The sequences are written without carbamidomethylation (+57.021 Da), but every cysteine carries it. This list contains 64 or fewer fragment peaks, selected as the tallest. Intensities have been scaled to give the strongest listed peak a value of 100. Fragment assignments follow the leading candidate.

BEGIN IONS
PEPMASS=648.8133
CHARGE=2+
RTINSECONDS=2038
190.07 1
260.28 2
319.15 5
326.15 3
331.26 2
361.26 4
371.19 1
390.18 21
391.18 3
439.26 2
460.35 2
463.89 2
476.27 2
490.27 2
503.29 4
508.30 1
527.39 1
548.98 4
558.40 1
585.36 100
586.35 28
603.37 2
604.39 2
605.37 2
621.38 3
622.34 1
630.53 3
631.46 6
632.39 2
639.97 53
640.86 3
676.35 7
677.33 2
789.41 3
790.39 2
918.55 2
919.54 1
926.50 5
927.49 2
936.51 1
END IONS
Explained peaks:
361.26	y3 +ADR
476.27	y4 +D
676.35	y6 +AE
789.41	y7 +I
926.50	y8 +H
548.98	y9^2+ +K[+42.0106]
621.38	b5
936.51	b8 +AED
603.37	b5-18
639.97	p-18^2+
622.34	b5 M+1
677.33	y6 M+1
790.39	y7 M+1
927.49	y8 M+1
Sequence: EAK[+42.0106]HIAEDADR
Confidence in the match: fairly confident, 85%
Modifications: acetylation on K3
Calculated mass: 1295.6106 Da
Share of listed intensity explained: 31%
Backbone bonds with an ion: 6 of 10
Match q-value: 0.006
Protein: Tropomyosin alpha-1 chain (TPM1, P09493)
Protein's organism: Homo sapiens
Precursor neutral mass: 1295.612 Da
Residues the ladder does not order: E1-A2, A6-E7, A9-R11

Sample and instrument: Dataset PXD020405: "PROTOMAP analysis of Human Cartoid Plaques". Species: Homo sapiens. Sample conditions: material: carotid atherosclerotic plaque tissue; clinical group: carotid atherosclerosis; method: SDS-PAGE in-gel tryptic digest, label-free LC-MS/MS; fraction: gel band 14. The digestion used trypsin. Peptide fragmentation: CID. Expect fragment mass errors of up to 0.5 m/z.